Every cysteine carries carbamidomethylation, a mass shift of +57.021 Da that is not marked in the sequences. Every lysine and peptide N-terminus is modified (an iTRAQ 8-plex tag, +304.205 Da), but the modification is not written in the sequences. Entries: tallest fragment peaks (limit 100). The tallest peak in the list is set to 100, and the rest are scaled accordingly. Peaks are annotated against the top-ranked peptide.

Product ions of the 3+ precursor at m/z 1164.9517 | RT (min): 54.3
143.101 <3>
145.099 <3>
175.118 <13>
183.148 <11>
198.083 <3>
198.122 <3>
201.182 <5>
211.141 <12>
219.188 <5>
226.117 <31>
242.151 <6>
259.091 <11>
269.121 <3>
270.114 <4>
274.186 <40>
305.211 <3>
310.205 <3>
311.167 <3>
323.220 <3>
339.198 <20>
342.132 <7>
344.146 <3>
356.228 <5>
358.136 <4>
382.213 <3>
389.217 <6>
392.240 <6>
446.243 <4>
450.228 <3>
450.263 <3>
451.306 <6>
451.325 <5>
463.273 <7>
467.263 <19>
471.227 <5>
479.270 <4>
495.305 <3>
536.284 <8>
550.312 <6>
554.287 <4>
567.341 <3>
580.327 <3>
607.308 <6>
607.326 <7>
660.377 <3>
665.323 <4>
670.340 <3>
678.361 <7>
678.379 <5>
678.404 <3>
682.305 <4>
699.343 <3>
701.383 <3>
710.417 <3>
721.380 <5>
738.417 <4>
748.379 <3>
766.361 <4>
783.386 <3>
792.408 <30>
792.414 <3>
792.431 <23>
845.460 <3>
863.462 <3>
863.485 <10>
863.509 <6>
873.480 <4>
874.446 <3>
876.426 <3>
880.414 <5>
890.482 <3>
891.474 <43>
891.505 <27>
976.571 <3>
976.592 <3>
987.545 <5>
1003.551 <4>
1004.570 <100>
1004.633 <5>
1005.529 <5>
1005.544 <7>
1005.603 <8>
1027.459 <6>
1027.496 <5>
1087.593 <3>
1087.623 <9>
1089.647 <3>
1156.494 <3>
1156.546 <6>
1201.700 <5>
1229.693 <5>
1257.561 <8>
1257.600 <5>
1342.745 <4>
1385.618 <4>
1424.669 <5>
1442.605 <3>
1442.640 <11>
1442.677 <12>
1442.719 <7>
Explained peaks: y1+ = 175.118 | y2+ = 274.186 | tag ion = 305.211 | EDV internal = 344.146 | y3+ = 389.217 | b1+ = 392.240 | b2+ = 463.273 | b3+ = 550.312 | PQLQS internal = 554.287 | y5+ = 665.323 | b4+ = 678.379 | y6+ = 766.361 | b5+ = 792.414 | a6+ = 863.485 | b6-H2O+ = 873.480 | b6-NH3+ = 874.446 | y15++ = 876.426 | y7+ = 880.414 | b6+ = 891.474 | a7+ = 976.571 | b7-NH3+ = 987.545 | b7+ = 1004.570 | y8+ = 1027.496 | y9+ = 1156.546 | b9+ = 1229.693 | y10+ = 1257.561 | b10+ = 1342.745 | y11+ = 1385.618 | y12-H2O+ = 1424.669 | y12+ = 1442.640
Likeliest peptide: SASQNVIPQLQSALPLVGQTEFNTFEDVR
Assignment confidence: 99%
Modifications: only the fixed ones; Theoretical neutral mass: 3491.8203 Da; Explained intensity: 42%; Cleavages seen: 21 of 28; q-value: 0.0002; Protein's organism: Arachis hypogaea

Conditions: Origin (species): Arachis hypogaea. Experimental condition: run type: fraction series; material: shell; extract: high-pH reversed-phase peptide fraction; itraq channels: mixed treatment conditions. Enzyme used for proteolysis: trypsin. These spectra were measured on TripleTOF 5600.